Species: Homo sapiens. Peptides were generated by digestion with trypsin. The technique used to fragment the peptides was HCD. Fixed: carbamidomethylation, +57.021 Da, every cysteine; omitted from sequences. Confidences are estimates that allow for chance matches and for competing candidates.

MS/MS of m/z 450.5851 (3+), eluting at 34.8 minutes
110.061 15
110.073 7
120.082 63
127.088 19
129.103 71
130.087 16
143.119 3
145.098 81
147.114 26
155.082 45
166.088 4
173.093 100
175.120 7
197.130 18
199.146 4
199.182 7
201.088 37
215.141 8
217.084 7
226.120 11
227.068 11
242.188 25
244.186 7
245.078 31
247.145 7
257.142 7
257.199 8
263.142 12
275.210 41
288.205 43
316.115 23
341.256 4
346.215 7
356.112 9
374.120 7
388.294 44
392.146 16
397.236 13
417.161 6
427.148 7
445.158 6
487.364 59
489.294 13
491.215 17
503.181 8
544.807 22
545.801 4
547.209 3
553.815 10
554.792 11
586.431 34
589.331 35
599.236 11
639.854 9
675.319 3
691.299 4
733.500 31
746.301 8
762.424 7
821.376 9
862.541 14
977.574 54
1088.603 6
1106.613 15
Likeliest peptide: ATAEN(deam)EFVVLKK
How sure: firm, 99%
Calculated monoisotopic mass: 1348.7238 Da
Precursor error: +7.1 ppm
Bond coverage: 11 of 11
Source protein: Keratin, type II cuticular Hb5 (KRT85, P78386)
Organism: Homo sapiens
Precursor neutral mass: 1348.733 Da
Explained peaks:
110.061 15 none
110.073 7 none
120.082 63 F immonium
127.088 19 none
129.103 71 y1-H2O+
130.087 16 y1-NH3+
143.119 3 none
145.098 81 a2+
147.114 26 y1+
155.082 45 b2-H2O+
166.088 4 none
173.093 100 b2+
175.120 7 none
197.130 18 none
199.146 4 internal-VV
199.182 7 none
201.088 37 internal-AE
215.141 8 none
217.084 7 internal-EN(deam)-CO
226.120 11 b3-H2O+
227.068 11 internal-EN(deam)-H2O
242.188 25 internal-LK
244.186 7 y4++
245.078 31 internal-EN(deam)
247.145 7 internal-FV
257.142 7 none
257.199 8 y2-H2O+
263.142 12 none
275.210 41 y2+
288.205 43 none
316.115 23 internal-AEN(deam)
341.256 4 internal-VLK
346.215 7 internal-FVV
356.112 9 internal-EN(deam)E-H2O
374.120 7 internal-EN(deam)E
388.294 44 y3+
392.146 16 internal-N(deam)EF
397.236 13 none
417.161 6 none
427.148 7 none
445.158 6 internal-AEN(deam)E
487.364 59 y4+
489.294 13 y8++
491.215 17 internal-N(deam)EFV
503.181 8 none
544.807 22 y9-H2O++
545.801 4 none
547.209 3 none
553.815 10 y9++
554.792 11 none
586.431 34 y5+
589.331 35 y10++
599.236 11 b6-H2O+
639.854 9 y11++
675.319 3 none
691.299 4 none
733.500 31 y6+
746.301 8 b7-H2O+
762.424 7 none
821.376 9 none
862.541 14 y7+
977.574 54 y8+
1088.603 6 y9-H2O+
1106.613 15 y9+